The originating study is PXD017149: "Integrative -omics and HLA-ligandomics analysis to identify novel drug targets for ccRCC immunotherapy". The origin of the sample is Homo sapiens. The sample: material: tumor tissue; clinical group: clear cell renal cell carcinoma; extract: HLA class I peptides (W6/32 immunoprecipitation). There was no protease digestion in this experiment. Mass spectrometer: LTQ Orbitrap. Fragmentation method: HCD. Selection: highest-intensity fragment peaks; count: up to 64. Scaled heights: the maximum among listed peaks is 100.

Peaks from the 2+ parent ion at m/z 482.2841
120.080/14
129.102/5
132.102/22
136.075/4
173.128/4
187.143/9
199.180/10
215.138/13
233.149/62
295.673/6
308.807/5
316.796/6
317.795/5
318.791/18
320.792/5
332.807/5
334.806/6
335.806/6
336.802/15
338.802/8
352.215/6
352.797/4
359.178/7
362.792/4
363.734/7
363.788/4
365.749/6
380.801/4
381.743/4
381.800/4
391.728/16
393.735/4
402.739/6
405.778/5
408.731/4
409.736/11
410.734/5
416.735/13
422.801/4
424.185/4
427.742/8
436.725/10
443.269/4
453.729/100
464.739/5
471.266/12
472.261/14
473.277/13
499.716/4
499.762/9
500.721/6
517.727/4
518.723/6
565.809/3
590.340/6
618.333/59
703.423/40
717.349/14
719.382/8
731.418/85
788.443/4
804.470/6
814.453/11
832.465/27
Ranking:
1. GRTGVFITL (very strong, 98%)
PTMs: none
Molecular formula: C44H74N12O12
Theoretical neutral mass: 962.5549 Da
Cleavages seen: 4 of 8
Measured neutral mass: 962.554 Da
Fragment assignments:
ion	m/z
imm(F)	120.08
y1	132.10
y2-H2O	215.14
y2	233.15
b8++	416.74
a5	443.27
b5	471.27
prec-H2O++	473.28
a6	590.34
b6	618.33
a7	703.42
b7	731.42
a8	804.47
b8-H2O	814.45
b8	832.47